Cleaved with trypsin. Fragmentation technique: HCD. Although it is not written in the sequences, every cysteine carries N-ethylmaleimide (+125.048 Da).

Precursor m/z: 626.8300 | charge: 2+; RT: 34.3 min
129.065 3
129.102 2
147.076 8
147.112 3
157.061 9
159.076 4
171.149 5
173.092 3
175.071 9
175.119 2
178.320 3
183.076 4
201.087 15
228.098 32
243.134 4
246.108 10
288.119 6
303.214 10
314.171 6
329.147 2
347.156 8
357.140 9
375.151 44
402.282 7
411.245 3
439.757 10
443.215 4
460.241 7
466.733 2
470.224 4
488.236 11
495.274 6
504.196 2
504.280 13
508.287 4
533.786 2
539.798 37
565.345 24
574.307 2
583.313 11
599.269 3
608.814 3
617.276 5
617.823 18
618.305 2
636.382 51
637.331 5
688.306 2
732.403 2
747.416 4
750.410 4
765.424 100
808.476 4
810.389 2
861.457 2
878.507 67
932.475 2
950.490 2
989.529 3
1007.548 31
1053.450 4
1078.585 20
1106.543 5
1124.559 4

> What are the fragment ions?
y1 +K at 147.112, y2 +R at 303.214, y3 +V at 402.282, y4 +Y at 565.345, y5 +A at 636.382, y6 +E at 765.424, y7 +I at 878.507, y7 2+ at 439.757, y8 +E at 1007.548, y8 2+ at 504.280, y9 +A at 1078.585, y9 2+ at 539.798, y10 2+ +S at 583.313, b2 +SS at 175.071, b3 +A at 246.108, b4 +E at 375.151, b5 +I at 488.236, b6 +E at 617.276, b10 at 1106.543, y1-H2O at 129.102, y6-H2O at 747.416, y8-H2O 2+ at 495.274, y10-H2O 2+ at 574.307, b2-H2O at 157.061, b3-H2O at 228.098, b4-H2O at 357.140, b5-H2O at 470.224, b6-H2O at 599.269, a2 at 147.076, a4 at 347.156, a5 at 460.241, precursor-H2O 2+ at 617.823, internal SA at 159.076, internal AE-CO at 173.092, internal AE-H2O at 183.076, internal AE at 201.087, internal EI at 243.134, internal SAE at 288.119, internal AEI at 314.171, internal AEIE at 443.215

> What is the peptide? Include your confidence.
SSAEIEAYVRK (99%)

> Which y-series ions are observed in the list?
y1, y2, y3, y4, y5, y6, y7, y8, y9 and y10.